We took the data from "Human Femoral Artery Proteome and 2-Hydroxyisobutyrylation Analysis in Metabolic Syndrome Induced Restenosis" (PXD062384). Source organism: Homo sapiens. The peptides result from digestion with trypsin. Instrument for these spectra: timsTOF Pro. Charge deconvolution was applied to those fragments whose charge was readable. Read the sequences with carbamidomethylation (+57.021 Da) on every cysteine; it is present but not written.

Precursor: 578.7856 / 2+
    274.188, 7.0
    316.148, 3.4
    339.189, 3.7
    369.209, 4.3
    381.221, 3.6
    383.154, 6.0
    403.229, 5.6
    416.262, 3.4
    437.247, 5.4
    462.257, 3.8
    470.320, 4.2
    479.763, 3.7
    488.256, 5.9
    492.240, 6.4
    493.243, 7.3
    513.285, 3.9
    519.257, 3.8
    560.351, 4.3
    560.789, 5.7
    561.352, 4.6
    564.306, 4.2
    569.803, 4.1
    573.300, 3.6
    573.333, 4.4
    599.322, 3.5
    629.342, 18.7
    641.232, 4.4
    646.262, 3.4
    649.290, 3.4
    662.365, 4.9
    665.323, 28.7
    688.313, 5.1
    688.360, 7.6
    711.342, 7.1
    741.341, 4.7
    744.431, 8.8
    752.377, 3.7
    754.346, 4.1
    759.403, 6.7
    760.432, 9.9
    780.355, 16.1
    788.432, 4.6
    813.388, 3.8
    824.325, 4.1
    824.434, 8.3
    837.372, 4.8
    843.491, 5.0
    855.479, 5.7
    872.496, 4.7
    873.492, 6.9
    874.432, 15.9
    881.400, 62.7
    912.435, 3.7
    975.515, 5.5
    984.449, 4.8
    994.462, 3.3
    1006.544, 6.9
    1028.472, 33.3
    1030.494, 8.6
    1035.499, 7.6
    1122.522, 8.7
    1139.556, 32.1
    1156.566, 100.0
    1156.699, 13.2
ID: KFTDFDEVR
How sure: high
Chemical formula: C52H77N13O17; Monoisotopic mass: 1155.5560 Da; Error: +0.5 ppm; Matched intensity: 43%; Backbone bonds with an ion: 6 of 8; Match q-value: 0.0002; Neutral mass: 1155.557 Da
Fragment assignments:
- 274.19: y2
- 403.23: y3
- 492.24: b4
- 665.32: y5
- 754.35: b6
- 780.36: y6
- 881.40: y7
- 1028.47: y8
- 1156.57: parent